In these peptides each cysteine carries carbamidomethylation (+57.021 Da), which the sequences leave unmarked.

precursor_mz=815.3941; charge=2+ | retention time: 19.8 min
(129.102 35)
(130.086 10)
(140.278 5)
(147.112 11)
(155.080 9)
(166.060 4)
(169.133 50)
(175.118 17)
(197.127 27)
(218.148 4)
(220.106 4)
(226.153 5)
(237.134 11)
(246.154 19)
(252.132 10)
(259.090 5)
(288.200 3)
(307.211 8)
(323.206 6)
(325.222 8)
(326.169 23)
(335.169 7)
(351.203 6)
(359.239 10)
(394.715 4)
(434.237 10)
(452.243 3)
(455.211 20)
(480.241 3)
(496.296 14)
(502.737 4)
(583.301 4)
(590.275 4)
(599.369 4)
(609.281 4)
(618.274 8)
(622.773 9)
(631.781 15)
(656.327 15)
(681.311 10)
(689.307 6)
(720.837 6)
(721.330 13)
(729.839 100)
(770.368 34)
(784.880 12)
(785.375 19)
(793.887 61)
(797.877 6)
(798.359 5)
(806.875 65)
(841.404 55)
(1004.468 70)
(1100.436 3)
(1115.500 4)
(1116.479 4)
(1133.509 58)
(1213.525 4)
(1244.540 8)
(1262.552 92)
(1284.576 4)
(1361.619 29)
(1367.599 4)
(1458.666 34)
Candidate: [Carbamyl]-KPVEEYANCHLAR (0.80); alternatively K[Carbamyl]PVEEYANCHLAR (0.05)
The doubt is over which residue is modified.
Taxon: Homo sapiens
Peak annotations for the first candidate:
y12++ 729.839
y10 1262.552
y8 1004.468
p-NH3++ 806.875
y9 1133.509
y7 841.404
PV-CO internal 169.133
y12 1458.666
y6 770.368
y11 1361.619
PV internal 197.127
PVE internal 326.169
PVEE internal 455.211
y2 246.154
y1 175.118
y5 656.327
y10++ 631.781
y4 496.296
y12-NH3++ 721.330
y11++ 681.311
y3 359.239
b2-NH3 252.132
y10-H2O++ 622.773
y10-H2O 1244.540
PVEEY internal 618.274
y12-H2O++ 720.837
b3-NH3 351.203
PVEEYA internal 689.307
EE internal 259.090
b11-NH3 1367.599
y8++ 502.737
b5-NH3 609.281
b9-H2O 1116.479
y9-H2O 1115.500
b4-NH3 480.241

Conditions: The origin of the sample is Homo sapiens. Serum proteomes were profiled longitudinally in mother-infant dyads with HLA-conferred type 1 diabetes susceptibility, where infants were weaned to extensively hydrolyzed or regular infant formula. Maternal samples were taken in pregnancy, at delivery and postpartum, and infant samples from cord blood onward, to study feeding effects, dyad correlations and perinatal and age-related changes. Sample conditions: material: cord blood serum; clinical group: HLA-conferred type 1 diabetes risk; time: birth. Digest: trypsin. Data were collected with HCD fragmentation on Q Exactive HF.